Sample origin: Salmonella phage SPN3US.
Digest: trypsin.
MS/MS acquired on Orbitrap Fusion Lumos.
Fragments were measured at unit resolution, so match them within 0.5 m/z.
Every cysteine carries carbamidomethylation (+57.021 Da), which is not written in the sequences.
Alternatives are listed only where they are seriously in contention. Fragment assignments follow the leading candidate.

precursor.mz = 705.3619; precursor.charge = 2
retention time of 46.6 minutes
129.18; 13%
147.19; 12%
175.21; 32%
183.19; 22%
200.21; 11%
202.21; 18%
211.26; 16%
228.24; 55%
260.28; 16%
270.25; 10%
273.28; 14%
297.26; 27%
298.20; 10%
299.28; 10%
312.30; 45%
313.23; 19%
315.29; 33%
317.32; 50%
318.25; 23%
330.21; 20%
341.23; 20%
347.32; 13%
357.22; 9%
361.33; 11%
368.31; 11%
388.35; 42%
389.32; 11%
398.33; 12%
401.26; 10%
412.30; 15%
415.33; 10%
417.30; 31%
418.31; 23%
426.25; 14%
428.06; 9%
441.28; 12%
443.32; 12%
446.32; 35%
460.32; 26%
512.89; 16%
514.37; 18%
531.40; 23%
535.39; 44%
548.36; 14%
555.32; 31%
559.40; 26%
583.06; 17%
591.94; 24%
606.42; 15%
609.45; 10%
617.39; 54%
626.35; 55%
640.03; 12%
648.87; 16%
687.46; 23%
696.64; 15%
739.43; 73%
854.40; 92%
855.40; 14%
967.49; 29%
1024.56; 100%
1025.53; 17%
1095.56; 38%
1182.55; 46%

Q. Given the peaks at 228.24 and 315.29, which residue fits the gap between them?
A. The spacing of 87.05 matches serine (S), whose residue mass is 87.03.

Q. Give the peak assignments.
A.
y1 +R	175.21
y2 +H	312.30
y3 +E	441.28
y4 +N	555.32
y5 +A	626.35
y6 +L	739.43
y7 +D	854.40
y8 +L	967.49
y9 +G	1024.56
y9++	512.89
y10 +A	1095.56
y10++	548.36
y11 +S	1182.55
y11++	591.94
y12++ +N	648.87
b2 +IN	228.24
b3 +S	315.29
b5 +AG	443.32
b3-H2O	297.26
b4-H2O	368.31
b5-NH3	426.25
a2	200.21
a5	415.33
precursor-H2O++	696.64
y7 isotope	855.40
y9 isotope	1025.53

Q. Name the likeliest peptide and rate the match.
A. INSAGLDLANEHR
Confidence in the match: 99%

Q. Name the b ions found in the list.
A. b2, b3 and b5.

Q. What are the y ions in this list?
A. y1, y2, y3, y4, y5, y6, y7, y8, y9, y10, y11 and y12.

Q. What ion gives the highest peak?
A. m/z 1024.56 corresponds to y9, i.e. the last 9 residues (GLDLANEHR), charge 1+.

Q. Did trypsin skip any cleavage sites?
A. None.